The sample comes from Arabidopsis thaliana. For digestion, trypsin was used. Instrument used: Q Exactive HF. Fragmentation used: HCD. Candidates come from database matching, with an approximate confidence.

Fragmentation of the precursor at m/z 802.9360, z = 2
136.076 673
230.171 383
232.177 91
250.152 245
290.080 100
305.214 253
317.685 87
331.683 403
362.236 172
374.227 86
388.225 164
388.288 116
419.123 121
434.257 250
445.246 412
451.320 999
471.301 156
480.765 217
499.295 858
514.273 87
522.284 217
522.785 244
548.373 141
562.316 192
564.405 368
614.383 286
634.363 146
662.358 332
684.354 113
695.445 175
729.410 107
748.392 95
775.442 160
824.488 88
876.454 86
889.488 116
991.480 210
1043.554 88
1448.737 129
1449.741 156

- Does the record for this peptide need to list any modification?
  Yes. The peptide carries the following: a TMTpro tag on the N-terminus and a TMTpro tag on K7.

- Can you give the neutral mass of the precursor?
  Mass (neutral) 1603.857 Da, computed as (m/z − 1.00728) × 2.

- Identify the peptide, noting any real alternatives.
  1) [TMTpro]-EQWQDYK[TMTpro] (confidence 99%)

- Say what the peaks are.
  136.076 immonium Y, 305.214 tag ion, 434.257 b1, 451.320 y1, 562.316 b2, 614.383 y2, 729.410 y3, 748.392 b3, 876.454 b4, 991.480 b5, 1043.554 y5
Likely co-fragmented peptide: [TMTpro]-GHYLNATAGTC[Carbamidomethyl]EEMIK[TMTpro], 3+, precursor 801.75. Ions: 499.295 b2, 564.405 y2, 662.358 b3, 695.445 y3, 775.442 b4, 824.488 y4, 889.488 b5